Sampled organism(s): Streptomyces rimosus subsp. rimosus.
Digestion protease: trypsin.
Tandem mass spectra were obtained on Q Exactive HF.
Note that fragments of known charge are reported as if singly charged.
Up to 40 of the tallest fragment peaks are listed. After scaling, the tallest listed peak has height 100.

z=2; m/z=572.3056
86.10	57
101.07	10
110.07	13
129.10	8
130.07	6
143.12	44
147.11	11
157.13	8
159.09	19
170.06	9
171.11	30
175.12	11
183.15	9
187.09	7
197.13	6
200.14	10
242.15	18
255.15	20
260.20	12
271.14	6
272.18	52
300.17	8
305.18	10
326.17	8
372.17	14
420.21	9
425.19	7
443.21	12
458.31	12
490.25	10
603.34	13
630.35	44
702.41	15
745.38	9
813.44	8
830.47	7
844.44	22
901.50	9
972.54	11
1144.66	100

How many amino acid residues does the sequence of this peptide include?
10 amino acid residues.

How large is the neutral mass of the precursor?
Applying (m/z − 1.00728) × 2 yields 1142.597 Da.

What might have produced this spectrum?
WIVDPIDGTK (confident)

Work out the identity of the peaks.
ion	m/z
L/I immonium	86.10
a2	272.18
y6	630.35
y8	844.44
W immonium	159.09
y1	147.11
y3	305.18
y7	745.38
y4	420.21
y1-H2O	129.10
int(DPI)	326.17
b2	300.17